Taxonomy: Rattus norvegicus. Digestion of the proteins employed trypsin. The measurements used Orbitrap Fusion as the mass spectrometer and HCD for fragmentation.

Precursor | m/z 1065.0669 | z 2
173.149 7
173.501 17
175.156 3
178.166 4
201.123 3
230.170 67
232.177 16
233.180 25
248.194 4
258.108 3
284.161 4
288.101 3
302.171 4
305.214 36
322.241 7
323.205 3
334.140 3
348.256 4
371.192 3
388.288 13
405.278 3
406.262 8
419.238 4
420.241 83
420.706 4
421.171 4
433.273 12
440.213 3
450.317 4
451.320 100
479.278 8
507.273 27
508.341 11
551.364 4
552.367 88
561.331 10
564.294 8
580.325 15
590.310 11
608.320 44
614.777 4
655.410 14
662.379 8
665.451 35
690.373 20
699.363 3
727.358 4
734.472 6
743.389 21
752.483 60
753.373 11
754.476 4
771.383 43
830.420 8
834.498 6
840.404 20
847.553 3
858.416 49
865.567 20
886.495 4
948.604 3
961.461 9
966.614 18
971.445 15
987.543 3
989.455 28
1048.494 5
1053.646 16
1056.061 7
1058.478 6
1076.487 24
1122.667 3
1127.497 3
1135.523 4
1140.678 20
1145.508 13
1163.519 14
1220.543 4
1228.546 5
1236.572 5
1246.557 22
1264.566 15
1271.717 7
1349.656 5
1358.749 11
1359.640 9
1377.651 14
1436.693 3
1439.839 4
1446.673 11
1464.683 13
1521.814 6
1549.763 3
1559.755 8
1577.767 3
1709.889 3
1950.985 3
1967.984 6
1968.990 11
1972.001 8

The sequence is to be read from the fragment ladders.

Precursor m/z 1065.0669 at 2+ works out to 2128.119 Da neutral mass.

Reading the y ions from the C-terminus, with water plus a proton (19.018) as the start:
y1 451.320: +432.302 = K(+304.21)
y2 552.367: +101.047 = T
y3 665.451: +113.084 = L/I
y4 752.483: +87.032 = S
y5 865.567: +113.084 = L/I
y6 966.614: +101.047 = T
y7 1053.646: +87.032 = S
y8 1140.678: +87.032 = S
y9 1271.717: +131.039 = M
y10 1358.749: +87.032 = S
y11 1521.814: +163.065 = Y
y13 1709.889: +188.075 = maybe G + M, or S + T; order not shown
From the final y ion to the full peptide (MH+): 419.24 = D with the terminal +304.21

b ladder, starting at 1.007 for a proton, read from the N-terminus:
b1 420.241: +419.234 = D with the terminal +304.21
b2 507.273: +87.032 = S
b3 608.320: +101.047 = T
b4 771.383: +163.063 = Y
b5 858.416: +87.033 = S
b6 989.455: +131.039 = M
b7 1076.487: +87.032 = S
b8 1163.519: +87.032 = S
b9 1264.566: +101.047 = T
b10 1377.651: +113.085 = L/I
b11 1464.683: +87.032 = S
b12 1577.767: +113.084 = L/I
MH+ - H2O - last b ion: 533.35 = maybe K(+304.21) + T; order not shown

The spectrum matches [+304.2071]-DSTYSMSSTLSLTK[+304.2071], whose calculated mass is 2128.122 Da. Caveat: nothing in these steps tells L from I.

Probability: 99%
Assigned peaks:
y1 +K[+304.2071]	451.320
y2 +T	552.367
y3 +L	665.451
y4 +S	752.483
y5 +L	865.567
y6 +T	966.614
y7 +S	1053.646
y8 +S	1140.678
y9 +M	1271.717
y10 +S	1358.749
y11 +Y	1521.814
y13 +ST	1709.889
b1 +[+304.2071]-D	420.241
b2 +S	507.273
b3 +T	608.320
b4 +Y	771.383
b5 +S	858.416
b6 +M	989.455
b7 +S	1076.487
b8 +S	1163.519
b9 +T	1264.566
b10 +L	1377.651
b11 +S	1464.683
b12 +L	1577.767
y4-H2O	734.472
y5-H2O	847.553
y6-H2O	948.604
y8-H2O	1122.667
b3-H2O	590.310
b4-H2O	753.373
b5-H2O	840.404
b6-H2O	971.445
b7-H2O	1058.478
b8-H2O	1145.508
b9-H2O	1246.557
b10-H2O	1359.640
b11-H2O	1446.673
b12-H2O	1559.755
a2	479.278
a3	580.325
a4	743.389
a5	830.420
a6	961.461
a7	1048.494
a8	1135.523
a9	1236.572
a10	1349.656
a11	1436.693
a12	1549.763
prec-H2O++	1056.061
internal-LS	201.123
internal-STL-H2O	284.161
internal-STL	302.171
intact tag	305.214